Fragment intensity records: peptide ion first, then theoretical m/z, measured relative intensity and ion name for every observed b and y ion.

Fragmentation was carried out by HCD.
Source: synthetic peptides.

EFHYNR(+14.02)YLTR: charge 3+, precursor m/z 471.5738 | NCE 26
175.119[30] y1
277.118[20] b2
361.719[20] y5++
389.251[20] y3
414.177[70] b3
418.741[220] y6++
500.272[1000] y7++
552.314[30] y4
568.802[770] y8++
619.801[20] b9++
642.336[80] y9++

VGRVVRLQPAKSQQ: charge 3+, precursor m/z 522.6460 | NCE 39
147.076[460] y1
157.097[20] b2
275.135[20] y2
313.198[80] b3
334.222[80] b6++
362.167[10] y3
390.764[60] b7++
412.267[20] b4
454.793[440] b8++
490.262[20] y4
503.319[80] b9++
538.838[1000] b10++
602.885[800] b11++
627.370[20] y11++
646.401[120] b12++
710.431[220] b13++
780.520[10] b7
1076.669[30] b10

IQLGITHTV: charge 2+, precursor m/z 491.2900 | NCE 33
110.071[150] imm. H
219.134[80] y2
242.150[1000] b2
314.177[10] y6++
355.234[50] b3
356.193[400] y3
412.255[20] b4
457.241[330] y4
570.325[60] y5
627.346[410] y6
740.430[600] y7
868.489[50] y8

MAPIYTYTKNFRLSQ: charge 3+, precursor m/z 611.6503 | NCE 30
147.076[162] y1
203.085[263] b2
234.108[30] y2
300.138[20] b3
446.754[40] y7++
497.277[40] y8++
503.294[40] y4
578.809[91] y9++
629.333[202] y10++
650.362[91] y5
710.865[1000] y11++
764.405[232] y6
767.407[343] y12++
815.933[838] y13++
851.452[162] y14++
892.500[81] y7
993.548[101] y8
1156.611[71] y9
1257.659[71] y10
1420.722[50] y11

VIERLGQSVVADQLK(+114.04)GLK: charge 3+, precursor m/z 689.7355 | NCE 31
147.113[210] y1
159.113[50] y3++
213.160[140] b2
260.197[40] y2
317.218[270] y3
342.202[10] b3
398.737[70] b7++
442.253[320] b8++
458.267[40] y7++
491.788[110] b9++
493.785[100] y8++
498.303[50] b4
541.322[60] b10++
543.319[120] y9++
559.356[310] y4
592.854[20] y10++
611.388[50] b5
634.354[20] b12++
636.370[20] y11++
668.409[50] b6
672.440[240] y5
698.383[20] b13++
754.925[20] b14++
785.452[20] y14++
796.468[180] b7
800.499[230] y6
863.502[30] y15++
883.500[640] b8
915.526[600] y7
928.023[300] y16++
982.568[840] b9
984.565[190] y17++
986.563[1000] y8
1081.636[210] b10
1085.631[660] y9
1152.674[70] b11
1184.700[30] y10
1267.700[70] b12
1271.732[30] y11
1395.759[30] b13
1508.843[20] b14

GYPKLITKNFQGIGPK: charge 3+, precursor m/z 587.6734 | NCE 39
147.113[190] y1
221.092[120] b2
244.166[430] y2
301.187[1000] y3
318.145[10] b3
414.271[130] y4
446.240[40] b4
471.293[490] y5
494.782[100] y9++
508.300[20] b9++
545.306[170] y10++
559.324[80] b5
599.351[210] y6
601.848[100] y11++
658.390[150] y12++
672.408[30] b6
722.438[120] y13++
746.420[330] y7
770.964[80] y14++
773.456[20] b7
860.462[430] y8
988.557[140] y9
1015.594[10] b9
1089.605[270] y10
1202.689[100] y11
1315.773[50] y12

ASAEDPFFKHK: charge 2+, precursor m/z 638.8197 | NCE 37
147.113[150] y1
159.076[460] b2
230.114[90] b3
284.172[610] y2
402.232[260] y6++
412.267[190] y3
459.745[40] y7++
559.335[240] y4
603.301[40] y10++
706.404[170] y5
803.456[1000] y6
918.483[150] y7
1047.526[80] y8
1118.563[50] y9

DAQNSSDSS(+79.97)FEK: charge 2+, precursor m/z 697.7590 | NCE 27
147.113[190] y1
187.071[500] b2
276.155[110] y2
315.130[410] b3
423.224[100] y3
429.173[230] b4
483.676[30] y8++
516.205[240] b5
590.222[80] y4
603.237[80] b6
604.727[280] y10++
640.246[180] y11++
677.254[150] y5
792.281[220] y6
879.313[550] y7
966.345[650] y8
1080.388[1000] y9

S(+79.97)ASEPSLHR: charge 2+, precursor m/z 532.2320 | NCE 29
175.119[70] y1
239.043[50] b2
305.177[110] y5++
312.178[50] y2
326.075[30] b3
413.214[50] y7++
425.262[20] y3
448.733[20] y8++
512.294[50] y4
609.347[1000] y5
738.389[150] y6
825.421[70] y7

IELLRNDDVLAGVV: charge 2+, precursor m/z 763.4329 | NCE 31
243.134[1000] b2
356.218[530] b3
469.302[40] b4
585.828[10] y11++
642.370[20] y12++
1057.564[510] y10
1170.648[230] y11
1283.732[120] y12
1412.774[20] y13

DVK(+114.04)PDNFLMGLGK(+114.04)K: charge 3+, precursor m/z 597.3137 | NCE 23
147.113[30] y1
215.103[140] b2
280.182[10] y4++
308.692[40] y5++
374.213[230] y6++
389.251[30] y2
392.185[10] b6++
430.755[90] y7++
446.272[350] y3
457.241[410] b3
465.719[150] b7++
504.289[30] y8++
522.261[260] b8++
559.356[110] y4
561.310[30] y9++
587.782[140] b9++
616.378[1000] y5
667.350[860] y11++
669.320[10] b5
672.834[40] b11++
747.418[1000] y6
783.363[110] b6
788.419[580] y12++
822.414[30] b13++
860.502[170] y7
930.432[420] b7
1043.516[250] b8
1174.556[20] b9
1231.578[40] b10